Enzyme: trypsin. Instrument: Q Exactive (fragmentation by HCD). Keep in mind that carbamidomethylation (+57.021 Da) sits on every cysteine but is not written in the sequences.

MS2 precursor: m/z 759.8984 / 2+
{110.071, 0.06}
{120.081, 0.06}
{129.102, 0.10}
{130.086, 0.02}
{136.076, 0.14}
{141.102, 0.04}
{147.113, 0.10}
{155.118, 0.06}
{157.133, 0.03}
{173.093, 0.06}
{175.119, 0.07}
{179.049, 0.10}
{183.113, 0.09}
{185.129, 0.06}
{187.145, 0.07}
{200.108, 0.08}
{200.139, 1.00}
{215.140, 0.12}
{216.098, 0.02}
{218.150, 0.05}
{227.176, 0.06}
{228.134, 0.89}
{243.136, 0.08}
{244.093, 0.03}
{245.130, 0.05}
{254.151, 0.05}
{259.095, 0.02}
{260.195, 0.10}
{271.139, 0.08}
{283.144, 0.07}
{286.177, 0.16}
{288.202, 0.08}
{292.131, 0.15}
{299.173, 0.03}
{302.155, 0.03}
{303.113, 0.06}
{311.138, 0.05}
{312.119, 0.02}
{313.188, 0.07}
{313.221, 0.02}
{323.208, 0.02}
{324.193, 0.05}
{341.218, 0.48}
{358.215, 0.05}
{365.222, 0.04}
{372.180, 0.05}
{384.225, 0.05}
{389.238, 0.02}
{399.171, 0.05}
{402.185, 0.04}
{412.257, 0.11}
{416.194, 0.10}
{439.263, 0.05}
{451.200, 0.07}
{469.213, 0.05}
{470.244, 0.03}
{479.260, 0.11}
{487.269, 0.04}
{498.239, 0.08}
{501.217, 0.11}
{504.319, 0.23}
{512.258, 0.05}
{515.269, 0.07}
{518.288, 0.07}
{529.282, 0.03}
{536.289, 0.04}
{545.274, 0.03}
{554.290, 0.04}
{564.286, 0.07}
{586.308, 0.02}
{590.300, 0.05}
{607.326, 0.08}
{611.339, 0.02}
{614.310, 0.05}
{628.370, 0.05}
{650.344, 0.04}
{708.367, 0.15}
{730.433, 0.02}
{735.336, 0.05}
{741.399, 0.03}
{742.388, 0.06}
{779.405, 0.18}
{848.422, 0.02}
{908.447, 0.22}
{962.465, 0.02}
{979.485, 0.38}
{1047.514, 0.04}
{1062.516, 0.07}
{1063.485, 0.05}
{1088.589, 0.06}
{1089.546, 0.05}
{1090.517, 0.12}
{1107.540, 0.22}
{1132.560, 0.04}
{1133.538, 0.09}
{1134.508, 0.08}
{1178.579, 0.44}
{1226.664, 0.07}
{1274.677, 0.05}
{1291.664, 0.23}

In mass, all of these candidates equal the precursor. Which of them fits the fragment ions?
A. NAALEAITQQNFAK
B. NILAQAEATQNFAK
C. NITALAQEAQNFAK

The answer is NILAQAEATQNFAK, option B.

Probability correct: 0.99
Peaks accounted for: a(2) 200.139; b(2) 228.134; b(3) 341.218; y(11) 1178.579; y(9) 979.485; y(12) 1291.664; y(10) 1107.540; y(8) 908.447; y(7) 779.405; y(6) 708.367; y(10)-NH3 1090.517; b(4) 412.257; y(4) 479.260; y(1)-H2O 129.102; y(1) 147.113; int. AQA 271.139; y(5) 607.326; int. LAQ 313.188; int. AT 173.093; int. LA 185.129; int. IL 227.176; Imm-F 120.081; int. LAQA 384.225; b(3)-NH3 324.193; y(2) 218.150; y(3) 365.222; y(10)-H2O 2+ 545.274; int. LA-CO 157.133; a(3) 313.221; y(1)-NH3 130.086; y(9)-NH3 962.465; b(3)-H2O 323.208